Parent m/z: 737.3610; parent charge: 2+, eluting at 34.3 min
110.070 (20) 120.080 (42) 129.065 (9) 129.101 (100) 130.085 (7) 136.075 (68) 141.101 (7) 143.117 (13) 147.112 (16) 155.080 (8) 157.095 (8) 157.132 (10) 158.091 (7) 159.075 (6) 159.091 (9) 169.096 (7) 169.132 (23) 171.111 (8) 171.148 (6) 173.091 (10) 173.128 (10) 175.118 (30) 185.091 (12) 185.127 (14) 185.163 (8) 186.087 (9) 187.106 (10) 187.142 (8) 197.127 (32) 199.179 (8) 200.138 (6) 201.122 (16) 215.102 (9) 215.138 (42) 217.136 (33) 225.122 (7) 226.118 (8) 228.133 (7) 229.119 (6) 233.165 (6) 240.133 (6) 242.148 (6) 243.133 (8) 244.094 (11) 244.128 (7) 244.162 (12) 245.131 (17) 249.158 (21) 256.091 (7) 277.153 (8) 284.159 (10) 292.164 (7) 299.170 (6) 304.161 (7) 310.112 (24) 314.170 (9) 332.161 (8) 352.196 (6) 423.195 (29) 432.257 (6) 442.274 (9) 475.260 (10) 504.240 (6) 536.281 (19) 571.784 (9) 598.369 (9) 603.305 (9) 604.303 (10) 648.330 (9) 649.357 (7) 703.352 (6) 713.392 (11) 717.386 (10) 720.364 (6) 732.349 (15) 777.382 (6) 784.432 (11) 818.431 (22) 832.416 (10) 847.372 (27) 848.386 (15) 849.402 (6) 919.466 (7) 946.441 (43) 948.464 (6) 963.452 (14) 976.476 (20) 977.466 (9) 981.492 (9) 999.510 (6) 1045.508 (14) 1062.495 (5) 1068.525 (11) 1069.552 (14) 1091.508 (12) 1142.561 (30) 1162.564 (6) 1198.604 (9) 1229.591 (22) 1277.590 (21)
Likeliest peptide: MLSPVVDEVAEER
Estimated confidence: probable
PTMs: none; Elemental formula: C62H104N16O23S; Precursor mass error: -7.2 ppm; Bond coverage: 10 of 12; Neutral mass: 1472.707 Da; Order not fixed by the main ion series: M1-L2, A10-E11
Ions assigned:
175.118 → y1+
304.161 → y2+
504.240 → y4+
603.305 → y5+
732.349 → y6+
847.372 → y7+
946.441 → y8+
1045.508 → y9+
1142.561 → y10+
571.784 → y10++
1229.591 → y11+
245.131 → b2+
332.161 → b3+
158.091 → y1-NH3+
217.136 → a2+
284.159 → int SPV
314.170 → int VVD
Probable co-eluting peptide: EIQDSAYKWQMDIEKGDR (3+, m/z 738.02): b2+ 243.133, y4+ 475.260, y5+ 604.303, y6+ 717.386, y7+ 832.416, y8+ 963.452, y9+ 1091.508, y10+ 1277.590

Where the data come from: Conditions of this sample: organism: human gut metagenome; material: feces (ex vivo cultured gut microbiota). Peptides were produced with trypsin as the protease. Setup: Orbitrap Exploris 480, HCD.